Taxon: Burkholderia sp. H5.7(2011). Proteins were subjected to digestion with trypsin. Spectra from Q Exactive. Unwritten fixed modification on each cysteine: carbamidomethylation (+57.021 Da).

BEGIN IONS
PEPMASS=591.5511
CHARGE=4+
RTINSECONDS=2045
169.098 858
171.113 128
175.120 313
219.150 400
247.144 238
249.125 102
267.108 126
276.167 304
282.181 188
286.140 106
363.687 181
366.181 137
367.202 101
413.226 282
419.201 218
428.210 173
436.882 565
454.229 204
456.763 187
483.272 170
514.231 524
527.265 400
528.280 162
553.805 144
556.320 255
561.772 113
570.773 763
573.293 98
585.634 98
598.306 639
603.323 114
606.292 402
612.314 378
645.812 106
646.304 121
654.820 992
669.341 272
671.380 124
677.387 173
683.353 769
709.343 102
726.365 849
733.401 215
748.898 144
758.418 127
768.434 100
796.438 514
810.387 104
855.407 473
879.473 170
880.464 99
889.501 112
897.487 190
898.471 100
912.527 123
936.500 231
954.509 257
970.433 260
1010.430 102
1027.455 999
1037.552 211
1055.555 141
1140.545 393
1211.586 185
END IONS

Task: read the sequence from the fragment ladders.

For the precursor at m/z 591.5511 in charge state 4+, the neutral mass is 2362.175 Da.

y ladder, read from the C-terminal end, beginning with water plus a proton (19.018):
y1 175.120: +156.102 = R
y2 276.167: +101.047 = T
y3 413.226: +137.059 = H
y4 527.265: +114.039 = N
y5 598.306: +71.041 = A
y6 669.341: +71.035 = A
y7 726.365: +57.024 = G
y8 855.407: +129.042 = E
y9 970.433: +115.026 = D
y10 1027.455: +57.022 = G
y11 1140.545: +113.090 = L/I
y12 1211.586: +71.041 = A
What is left from the last y ion to MH+: 1151.60 = unidentified residues

b ladder as read from the N-terminus, with a proton (1.007) as the base:
b2 247.144: +246.137 = a gap that may be F + V (this step gives no order)
b4 483.272: +236.128 = a gap that may be H + V (this step gives no order)
b5 612.314: +129.042 = E
b6 683.353: +71.039 = A
b7 796.438: +113.085 = L/I
b8 897.487: +101.049 = T
b9 954.509: +57.022 = G
b10 1055.555: +101.046 = T

Given the precursor mass, the b ion at 1055.555 and the y ion at 1211.586 break bonds that are 97.05 apart: P

Reading, N- to C-terminus: <gap 246.137><gap 236.128>EALTGTPALGDEGAANHTR (unresolved stretches are given as masses). L is written for L/I.

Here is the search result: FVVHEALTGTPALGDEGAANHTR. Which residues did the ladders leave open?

FV weighs 246.137, for the gap of 246.137.
VH weighs 236.127, for the gap of 236.128.
The whole peptide comes to 2362.167 Da, against 2362.175 measured.

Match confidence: high
Fragment matches: 175.120 y1, 276.167 y2, 413.226 y3, 527.265 y4, 598.306 y5, 669.341 y6, 726.365 y7, 363.687 y7(2+), 855.407 y8, 428.210 y8(2+), 970.433 y9, 1027.455 y10, 514.231 y10(2+), 1140.545 y11, 570.773 y11(2+), 1211.586 y12, 606.292 y12(2+), 654.820 y13(2+), 436.882 y13(3+), 247.144 b2, 483.272 b4, 612.314 b5, 683.353 b6, 796.438 b7, 897.487 b8, 954.509 b9, 1055.555 b10, 528.280 b10(2+), 709.343 y7-17, 419.201 y8-18(2+), 1010.430 y10-17, 561.772 y11-18(2+), 645.812 y13-18(2+), 646.304 y13-17(2+), 879.473 b8-18, 936.500 b9-18, 1037.552 b10-18, 603.323 b12-18(2+), 219.150 a2, 169.098 internal PA, 171.113 internal LG, 267.108 internal HE, 282.181 internal PAL, 286.140 internal LGD, 366.181 internal VHE, 454.229 internal PALGD